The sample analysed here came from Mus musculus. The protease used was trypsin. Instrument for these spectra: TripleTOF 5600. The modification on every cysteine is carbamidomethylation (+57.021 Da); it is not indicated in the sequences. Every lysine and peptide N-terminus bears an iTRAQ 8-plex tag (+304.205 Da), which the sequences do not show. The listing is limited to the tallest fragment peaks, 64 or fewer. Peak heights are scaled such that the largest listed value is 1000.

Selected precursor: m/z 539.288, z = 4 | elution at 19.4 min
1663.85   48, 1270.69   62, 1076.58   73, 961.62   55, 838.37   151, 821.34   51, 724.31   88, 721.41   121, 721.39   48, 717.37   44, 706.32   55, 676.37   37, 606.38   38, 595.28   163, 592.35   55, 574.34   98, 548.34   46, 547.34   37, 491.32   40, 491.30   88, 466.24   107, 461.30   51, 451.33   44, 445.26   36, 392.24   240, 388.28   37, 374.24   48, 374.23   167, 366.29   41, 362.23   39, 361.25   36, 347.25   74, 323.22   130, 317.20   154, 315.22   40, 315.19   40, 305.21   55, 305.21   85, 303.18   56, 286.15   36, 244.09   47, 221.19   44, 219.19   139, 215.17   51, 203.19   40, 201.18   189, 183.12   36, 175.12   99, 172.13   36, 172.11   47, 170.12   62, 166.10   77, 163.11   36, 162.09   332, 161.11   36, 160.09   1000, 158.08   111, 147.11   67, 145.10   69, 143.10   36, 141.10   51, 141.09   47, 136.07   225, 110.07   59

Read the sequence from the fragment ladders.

Precursor: m/z 539.288; charge: 4+; neutral mass: 2153.123 Da.

From a start of water plus a proton (19.018), the y ions read from the C-terminal end:
y1 175.12: +156.10 = R
y2 303.18: +128.06 = Q
y3 466.24: +163.06 = Y
y4 595.28: +129.04 = E
y6 838.37: +243.09 = tentatively D + Q, or E + N, or G + W, order unknown
MH+ minus the last y ion: 1315.76 = an unread stretch

b ions in order from the N-terminus, measured from a proton (1.007):
b1 392.24: +391.23 = S with the terminal +304.21
b2 491.32: +99.08 = V
b3 592.35: +101.03 = T
b4 721.41: +129.06 = E

Across the two ladders, b 721.41 to the complement of y 838.37: 595.36 = tentatively K(+304.21) + Y, order unknown

Reading, N- to C-terminus: SVTE(595.36 Da)(243.09 Da)EYQR (unresolved stretches are given as masses).

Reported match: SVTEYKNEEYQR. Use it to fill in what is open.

595.36: YK[iTRAQ8plex], 595.364 by calculation
243.09: NE, 243.086 by calculation
Its calculated mass is 2153.121 Da, and the precursor gives 2153.123.

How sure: very high
Peak labels: 175.12 y1+ | 303.18 y2+ | 466.24 y3+ | 595.28 y4+ | 838.37 y6+ | 1270.69 y7+ | 717.37 y8++ | 1663.85 y10+ | 392.24 b1+ | 491.32 b2+ | 592.35 b3+ | 721.41 b4+ | 286.15 y2-NH3+ | 706.32 y5-H2O+ | 821.34 y6-NH3+ | 574.34 b3-H2O+ | 136.07 Imm-Y | 305.21 tag ion